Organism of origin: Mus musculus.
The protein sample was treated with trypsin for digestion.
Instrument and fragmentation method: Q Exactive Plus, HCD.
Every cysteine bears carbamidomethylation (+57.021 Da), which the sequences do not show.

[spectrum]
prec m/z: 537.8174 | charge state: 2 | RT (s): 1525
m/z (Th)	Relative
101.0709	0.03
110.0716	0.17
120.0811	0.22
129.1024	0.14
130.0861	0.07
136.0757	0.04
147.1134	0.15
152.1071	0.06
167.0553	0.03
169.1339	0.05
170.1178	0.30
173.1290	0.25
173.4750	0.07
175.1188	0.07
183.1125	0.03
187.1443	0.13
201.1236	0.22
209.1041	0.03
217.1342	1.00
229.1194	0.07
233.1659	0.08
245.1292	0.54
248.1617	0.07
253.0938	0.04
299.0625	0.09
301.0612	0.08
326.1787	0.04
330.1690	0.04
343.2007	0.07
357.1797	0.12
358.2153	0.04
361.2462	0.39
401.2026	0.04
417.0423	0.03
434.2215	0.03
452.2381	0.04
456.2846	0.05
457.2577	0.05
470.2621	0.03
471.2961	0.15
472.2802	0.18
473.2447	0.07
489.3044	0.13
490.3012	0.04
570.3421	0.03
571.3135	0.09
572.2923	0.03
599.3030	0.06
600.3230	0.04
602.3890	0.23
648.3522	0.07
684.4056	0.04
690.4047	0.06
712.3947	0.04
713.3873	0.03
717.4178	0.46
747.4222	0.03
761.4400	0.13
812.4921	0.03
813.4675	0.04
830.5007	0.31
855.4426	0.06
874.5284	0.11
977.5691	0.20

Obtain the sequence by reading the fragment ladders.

Precursor (2+) at m/z 537.8174: neutral mass 1073.620 Da.

The y ladder begins at 19.018 (water plus a proton) and is read from the C-terminus:
y1 147.1134: +128.0956 = K
y ion 361.2462: +214.1328 = possibly L/I + T
y ion 489.3044: +128.0582 = Q
y ion 602.3890: +113.0846 = L/I
y ion 717.4178: +115.0288 = D
y ion 830.5007: +113.0829 = L/I
y ion 977.5691: +147.0684 = F
MH+ - last y ion: 97.06 = P

b series (read from the N-terminus; start 1.007, a proton):
b2 245.1292: +244.1219 = possibly F + P, or L/I + M
b3 358.2153: +113.0861 = L/I
b4 473.2447: +115.0294 = D

The steps fix PFLDLQ(214.1328 Da)K, where a mass stands for residues that they leave open. Mass does not tell L from I, so L stands for either.

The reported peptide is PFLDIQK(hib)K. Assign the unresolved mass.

214.1328: K(hib), 214.132 by calculation
Peptide mass: 1073.612 Da (calculated).

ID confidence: fairly high, 90%
Matched peaks: imm. Q 101.0709, imm. F 120.0811, y1-H2O 129.1024, y1-NH3 130.0861, y1 147.1134, int(LD-CO) 201.1236, a2 217.1342, int(LD) 229.1194, b2 245.1292, int(QK(hib)) 343.2007, int(DIQ) 357.1797, b3 358.2153, y2 361.2462, int(IQK(hib)) 456.2846, int(LDIQ) 470.2621, y3-H2O 471.2961, y3-NH3 472.2802, b4 473.2447, y3 489.3044, int(DIQK(hib)) 571.3135, y4 602.3890, y5 717.4178, y6-H2O 812.4921, y6-NH3 813.4675, y6 830.5007, y7 977.5691